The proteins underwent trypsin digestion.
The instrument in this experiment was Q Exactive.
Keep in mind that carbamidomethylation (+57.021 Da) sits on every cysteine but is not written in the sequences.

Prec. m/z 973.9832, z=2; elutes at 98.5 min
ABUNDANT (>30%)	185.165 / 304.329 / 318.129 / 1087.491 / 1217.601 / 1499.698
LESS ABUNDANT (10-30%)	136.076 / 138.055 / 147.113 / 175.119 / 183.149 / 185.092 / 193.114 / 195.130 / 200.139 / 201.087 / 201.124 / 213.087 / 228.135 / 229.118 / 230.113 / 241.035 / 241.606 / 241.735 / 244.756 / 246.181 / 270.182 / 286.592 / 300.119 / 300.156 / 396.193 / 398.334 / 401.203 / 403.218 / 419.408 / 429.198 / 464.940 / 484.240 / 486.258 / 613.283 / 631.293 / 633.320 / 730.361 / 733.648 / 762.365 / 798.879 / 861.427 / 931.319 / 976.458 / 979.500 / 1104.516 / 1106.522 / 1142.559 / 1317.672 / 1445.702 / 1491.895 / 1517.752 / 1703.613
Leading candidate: TTDLAEVIQDVESNADVK
Confidence: almost certain
Elemental formula: C81H135N21O34 | Calculated monoisotopic mass: 1945.9480 Da | Explained intensity: 52% | Cleavages seen: 11 of 17 | Precursor neutral mass: 1945.952 Da | Residues whose order the peaks leave open: T1-D3, L4-A5, S13-D16
Peak annotations: 147.113 = y1, 185.092 = b2-H2O, 201.087 = int. AE, 201.124 = int. DL-CO, 229.118 = int. DL, 246.181 = y2, 300.119 = b3-H2O, 300.156 = int. DLA, 318.129 = b3, 401.203 = int. TDLA, 429.198 = int. DLAE, 484.240 = b5-H2O, 613.283 = b6-H2O, 631.293 = b6, 633.320 = y6, 730.361 = b7, 762.365 = y7, 861.427 = y8, 976.458 = y9, 1087.491 = y10-NH3, 1104.516 = y10, 1217.601 = y11, 1445.702 = y13